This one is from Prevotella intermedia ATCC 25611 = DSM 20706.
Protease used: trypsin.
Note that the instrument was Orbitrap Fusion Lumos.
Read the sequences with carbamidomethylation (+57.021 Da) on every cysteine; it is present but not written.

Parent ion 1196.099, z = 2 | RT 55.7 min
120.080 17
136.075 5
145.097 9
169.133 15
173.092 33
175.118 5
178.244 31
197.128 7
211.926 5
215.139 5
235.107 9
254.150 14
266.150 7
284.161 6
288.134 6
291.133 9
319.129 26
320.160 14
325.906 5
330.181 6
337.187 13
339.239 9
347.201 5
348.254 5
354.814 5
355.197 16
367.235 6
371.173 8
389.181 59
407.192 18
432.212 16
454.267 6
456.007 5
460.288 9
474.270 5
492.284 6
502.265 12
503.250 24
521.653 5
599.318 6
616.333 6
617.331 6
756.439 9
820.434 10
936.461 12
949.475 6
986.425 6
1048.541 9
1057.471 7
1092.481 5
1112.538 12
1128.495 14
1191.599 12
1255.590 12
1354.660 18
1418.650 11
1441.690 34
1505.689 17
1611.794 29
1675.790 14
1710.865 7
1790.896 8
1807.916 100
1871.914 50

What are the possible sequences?
TAFSIPVGISYE(+14.02)YENVM(+15.99)LTAR (strong, 90%)

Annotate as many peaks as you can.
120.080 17 immonium F
136.075 5 immonium Y
145.097 9 a2
169.133 15 unknown
173.092 33 b2
175.118 5 y1
178.244 31 unknown
197.128 7 unknown
211.926 5 unknown
215.139 5 unknown
235.107 9 unknown
254.150 14 internal PVG
266.150 7 unknown
284.161 6 unknown
288.134 6 unknown
291.133 9 unknown
319.129 26 unknown
320.160 14 b3
325.906 5 unknown
330.181 6 y3-NH3
337.187 13 unknown
339.239 9 unknown
347.201 5 y3
348.254 5 unknown
354.814 5 unknown
355.197 16 unknown
367.235 6 internal IPVG
371.173 8 unknown
389.181 59 b4-H2O
407.192 18 b4
432.212 16 unknown
454.267 6 internal PVGIS
456.007 5 unknown
460.288 9 y4
474.270 5 unknown
492.284 6 unknown
502.265 12 b5-H2O
503.250 24 unknown
521.653 5 unknown
599.318 6 b6-H2O
616.333 6 unknown
617.331 6 b6
756.439 9 y7-CH4SO
820.434 10 y7
936.461 12 y16 2+
949.475 6 y8
986.425 6 unknown
1048.541 9 y9-CH4SO
1057.471 7 unknown
1092.481 5 unknown
1112.538 12 y9
1128.495 14 unknown
1191.599 12 y10-CH4SO
1255.590 12 y10
1354.660 18 y11-CH4SO
1418.650 11 y11
1441.690 34 y12-CH4SO
1505.689 17 y12
1611.794 29 y14-CH4SO
1675.790 14 y14
1710.865 7 y15-CH4SO
1790.896 8 unknown
1807.916 100 y16-CH4SO
1871.914 50 y16

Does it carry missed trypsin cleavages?
None were missed.